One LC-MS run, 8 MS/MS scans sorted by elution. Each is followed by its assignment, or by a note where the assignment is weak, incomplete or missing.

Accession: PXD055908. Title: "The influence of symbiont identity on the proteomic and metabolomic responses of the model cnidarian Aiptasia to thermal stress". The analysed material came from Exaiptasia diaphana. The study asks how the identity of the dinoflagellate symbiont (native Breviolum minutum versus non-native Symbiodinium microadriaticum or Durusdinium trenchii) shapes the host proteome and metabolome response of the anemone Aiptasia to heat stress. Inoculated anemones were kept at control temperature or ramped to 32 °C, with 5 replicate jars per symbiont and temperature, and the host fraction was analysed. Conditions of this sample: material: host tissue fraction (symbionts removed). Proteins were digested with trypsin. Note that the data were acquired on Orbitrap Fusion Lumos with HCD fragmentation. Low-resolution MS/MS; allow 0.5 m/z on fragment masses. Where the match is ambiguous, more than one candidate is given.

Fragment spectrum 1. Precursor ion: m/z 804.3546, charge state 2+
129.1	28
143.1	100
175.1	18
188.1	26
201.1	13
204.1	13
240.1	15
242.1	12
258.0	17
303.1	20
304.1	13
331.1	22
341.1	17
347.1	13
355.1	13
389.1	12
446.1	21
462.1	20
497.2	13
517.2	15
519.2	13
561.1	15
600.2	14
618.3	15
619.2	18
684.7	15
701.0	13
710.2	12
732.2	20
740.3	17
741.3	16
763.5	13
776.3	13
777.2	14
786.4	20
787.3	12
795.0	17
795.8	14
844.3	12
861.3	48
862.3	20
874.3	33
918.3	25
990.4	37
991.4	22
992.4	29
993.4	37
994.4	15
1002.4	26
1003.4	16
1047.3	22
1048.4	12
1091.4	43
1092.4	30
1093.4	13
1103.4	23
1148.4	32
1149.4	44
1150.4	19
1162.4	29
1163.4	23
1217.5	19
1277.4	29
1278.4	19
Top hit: (cam)-LC(cam)DATEGNEVSEAR
Reliability: 90%
Alternative assignments: -
Mods: carbamidomethylation on the N-terminus and carbamidomethylation on C2; Molecular formula: C62H102N20O28S; Mass error: +3.3 ppm; Bond coverage: 9 of 13
Fragment annotation: 143.1: a1, 861.3: y8, 1091.4: y10, 990.4: y9, 1092.4: y10 isotope, 1162.4: y11, 1277.4: y12, 918.3: b8, 1163.4: y11 isotope, 331.1: b2, 991.4: y9 isotope, 1047.3: b9, 446.1: b3, 303.1: a2, 462.1: y4, 862.3: y8 isotope, 1278.4: y12 isotope, 175.1: y1, 561.1: y5, 618.3: b5, 517.2: b4, 600.2: b5-H2O, 844.3: y8-NH3, 1048.4: b9 isotope

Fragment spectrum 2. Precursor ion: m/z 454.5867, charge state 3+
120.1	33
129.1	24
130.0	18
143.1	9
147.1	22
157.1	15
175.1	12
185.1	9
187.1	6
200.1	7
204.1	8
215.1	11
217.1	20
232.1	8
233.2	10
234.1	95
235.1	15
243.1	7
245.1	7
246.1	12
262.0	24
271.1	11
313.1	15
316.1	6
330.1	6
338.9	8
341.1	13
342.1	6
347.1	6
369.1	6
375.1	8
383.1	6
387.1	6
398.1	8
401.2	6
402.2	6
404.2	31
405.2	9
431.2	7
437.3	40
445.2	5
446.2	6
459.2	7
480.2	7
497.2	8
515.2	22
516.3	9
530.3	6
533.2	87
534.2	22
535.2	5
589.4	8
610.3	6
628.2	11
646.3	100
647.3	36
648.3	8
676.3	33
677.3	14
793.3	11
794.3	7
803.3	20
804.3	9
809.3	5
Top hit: ALLAANKEFE(cam)AK
Reliability: 65%
Alternative assignments: ALLAANKE(cam)FEAK, probability 10%
Fragment annotation under the best match: 646.3: y11++, 533.2: y9++, 120.1: imm F, 404.2: y3, 129.1: y1-H2O, 147.1: y1, 157.1: a2, 185.1: b2, 405.2: y3 isotope, 589.4: y10++, 497.2: y8++, 200.1: y2-H2O, 369.1: b4

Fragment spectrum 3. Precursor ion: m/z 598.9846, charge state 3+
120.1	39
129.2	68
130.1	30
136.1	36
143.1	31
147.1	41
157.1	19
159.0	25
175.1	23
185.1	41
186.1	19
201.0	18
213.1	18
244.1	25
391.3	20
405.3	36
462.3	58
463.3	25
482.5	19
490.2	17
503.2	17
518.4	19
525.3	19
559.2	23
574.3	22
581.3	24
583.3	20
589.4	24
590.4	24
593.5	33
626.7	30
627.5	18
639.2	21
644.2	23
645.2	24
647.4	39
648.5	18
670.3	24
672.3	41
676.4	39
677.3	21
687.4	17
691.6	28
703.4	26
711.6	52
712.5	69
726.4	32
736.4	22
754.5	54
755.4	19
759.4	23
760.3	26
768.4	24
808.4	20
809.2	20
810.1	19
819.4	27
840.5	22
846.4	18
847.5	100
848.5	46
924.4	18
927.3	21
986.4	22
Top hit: (cam)-TRDELHNIQEELIK
Reliability: 70%
Alternative assignments: -
Fragment annotation: 129.2: y1-H2O, 462.3: b7++, 711.6: b11++, 672.3: b5, 147.1: y1, 647.4: b10++, 405.3: b6++, 819.4: y13++, 159.0: b1, 768.4: b12++, 559.2: b4, 759.4: y6, 986.4: y8

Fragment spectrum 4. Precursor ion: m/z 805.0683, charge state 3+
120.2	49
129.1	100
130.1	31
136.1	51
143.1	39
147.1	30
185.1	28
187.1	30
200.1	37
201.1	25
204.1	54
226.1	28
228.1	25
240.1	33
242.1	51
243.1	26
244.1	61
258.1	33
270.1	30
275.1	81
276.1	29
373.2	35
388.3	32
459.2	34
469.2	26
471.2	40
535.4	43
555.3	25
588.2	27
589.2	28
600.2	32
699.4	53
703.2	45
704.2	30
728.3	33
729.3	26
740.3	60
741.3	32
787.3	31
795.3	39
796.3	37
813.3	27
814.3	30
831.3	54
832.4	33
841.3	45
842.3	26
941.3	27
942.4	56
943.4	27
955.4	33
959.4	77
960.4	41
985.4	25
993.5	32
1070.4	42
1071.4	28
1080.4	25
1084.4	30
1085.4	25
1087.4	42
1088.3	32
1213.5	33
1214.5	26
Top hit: none found

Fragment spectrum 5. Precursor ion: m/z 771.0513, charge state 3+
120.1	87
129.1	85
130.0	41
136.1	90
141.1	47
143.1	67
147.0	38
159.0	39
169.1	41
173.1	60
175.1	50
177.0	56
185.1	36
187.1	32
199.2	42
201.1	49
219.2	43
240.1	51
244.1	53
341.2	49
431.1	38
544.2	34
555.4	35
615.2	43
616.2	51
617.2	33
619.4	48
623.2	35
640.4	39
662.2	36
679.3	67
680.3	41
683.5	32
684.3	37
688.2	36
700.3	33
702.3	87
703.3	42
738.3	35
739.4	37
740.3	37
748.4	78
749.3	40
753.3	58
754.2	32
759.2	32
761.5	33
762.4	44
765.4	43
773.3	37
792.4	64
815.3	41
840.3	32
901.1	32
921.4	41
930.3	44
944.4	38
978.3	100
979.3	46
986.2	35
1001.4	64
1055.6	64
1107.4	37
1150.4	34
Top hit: TVEHERDELQEELSALAGQR isolated at M+1
Reliability: 99%
Alternative assignments: -
Mods: none; Molecular formula: C95H156N30O37; Bond coverage: 10 of 19
Fragment annotation: 702.3: y7, 748.4: b12++, 1055.6: y18++, 173.1: a2, 175.1: y1, 201.1: b2, 619.4: b10++, 615.2: y6, 703.3: y7 isotope, 815.3: y8, 944.4: y9, 431.1: y4, 555.4: b9++, 544.2: y5

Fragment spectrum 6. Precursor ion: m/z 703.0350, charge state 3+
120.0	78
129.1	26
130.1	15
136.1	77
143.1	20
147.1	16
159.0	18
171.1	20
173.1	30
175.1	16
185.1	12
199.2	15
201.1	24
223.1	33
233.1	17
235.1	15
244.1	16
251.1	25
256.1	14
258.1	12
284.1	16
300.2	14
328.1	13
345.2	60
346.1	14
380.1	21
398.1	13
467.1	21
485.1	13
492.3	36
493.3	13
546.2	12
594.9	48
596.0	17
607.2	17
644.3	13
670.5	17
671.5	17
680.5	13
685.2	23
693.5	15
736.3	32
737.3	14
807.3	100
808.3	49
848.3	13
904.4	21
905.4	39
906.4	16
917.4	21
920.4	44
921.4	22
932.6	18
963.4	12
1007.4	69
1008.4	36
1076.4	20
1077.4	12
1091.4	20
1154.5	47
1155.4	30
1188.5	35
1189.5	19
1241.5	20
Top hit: DQTFAE(cam)ALKEPGVTFVAAR
Reliability: 20%
Alternative assignments: DQTFAEALKE(cam)PGVTFVAAR, probability 10%
Fragment annotation under the best match: 120.0: imm F, 345.2: b3, 492.3: b4, 173.1: b3++, 917.4: y9, 932.6: y17++, 244.1: b2, 175.1: y1, 300.2: y3-NH3, 644.3: b11++ or y12++, 328.1: b3-NH3, 493.3: b4 isotope, 546.2: b5-NH3 or y5-NH3

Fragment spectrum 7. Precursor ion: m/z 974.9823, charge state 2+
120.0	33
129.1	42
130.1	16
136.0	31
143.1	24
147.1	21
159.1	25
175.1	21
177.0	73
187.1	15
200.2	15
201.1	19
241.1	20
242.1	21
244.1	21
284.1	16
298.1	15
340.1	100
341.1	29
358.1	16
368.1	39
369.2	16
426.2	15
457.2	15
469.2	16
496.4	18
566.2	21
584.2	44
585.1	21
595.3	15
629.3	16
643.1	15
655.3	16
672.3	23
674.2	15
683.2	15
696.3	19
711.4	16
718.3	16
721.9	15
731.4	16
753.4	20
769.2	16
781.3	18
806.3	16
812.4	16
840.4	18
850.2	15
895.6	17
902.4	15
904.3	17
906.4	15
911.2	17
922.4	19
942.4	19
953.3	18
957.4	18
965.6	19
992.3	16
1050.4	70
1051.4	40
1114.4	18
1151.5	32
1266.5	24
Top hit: (cam)-FYTDVDTPLSGTYSVVK
Reliability: 75%
Alternative assignments: -
Fragment annotation: 340.1: a2, 177.0: a1, 1050.4: y10, 584.2: b4, 129.1: y1-H2O, 1051.4: y10 isotope, 368.1: b2, 120.0: imm F, 1151.5: y11, 136.0: imm Y, 1266.5: y12, 566.2: b4-H2O, 147.1: y1, 585.1: b4 isotope, 753.4: y7, 696.3: y6, 840.4: y8, 953.3: y9, 469.2: b3, 655.3: a5, 595.3: y5, 683.2: b5

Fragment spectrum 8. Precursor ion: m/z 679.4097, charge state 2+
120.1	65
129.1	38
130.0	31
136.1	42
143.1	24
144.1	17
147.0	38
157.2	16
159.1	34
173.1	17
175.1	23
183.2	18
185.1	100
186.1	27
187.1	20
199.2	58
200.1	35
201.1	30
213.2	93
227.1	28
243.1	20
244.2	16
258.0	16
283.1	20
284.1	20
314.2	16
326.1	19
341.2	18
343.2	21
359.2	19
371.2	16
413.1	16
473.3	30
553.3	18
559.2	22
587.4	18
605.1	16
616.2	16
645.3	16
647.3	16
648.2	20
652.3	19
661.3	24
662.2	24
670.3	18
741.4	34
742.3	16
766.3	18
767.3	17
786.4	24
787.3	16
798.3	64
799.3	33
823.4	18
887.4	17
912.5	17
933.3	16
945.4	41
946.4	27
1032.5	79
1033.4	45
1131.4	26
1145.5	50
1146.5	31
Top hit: VLLSFGPE(cam)VLVK
Reliability: 70%
Alternative assignments: -
Fragment annotation: 185.1: a2, 213.2: b2, 1032.5: y9, 120.1: imm F, 798.3: y7, 1145.5: y10, 1033.4: y9 isotope, 945.4: y8, 129.1: y1-H2O, 147.0: y1, 741.4: y6, 799.3: y7 isotope, 1146.5: y10 isotope, 473.3: y8++, 946.4: y8 isotope, 326.1: b3, 359.2: y3, 670.3: parent-H2O++, 341.2: y3-H2O, 742.3: y6 isotope, 371.2: y6++, 413.1: b4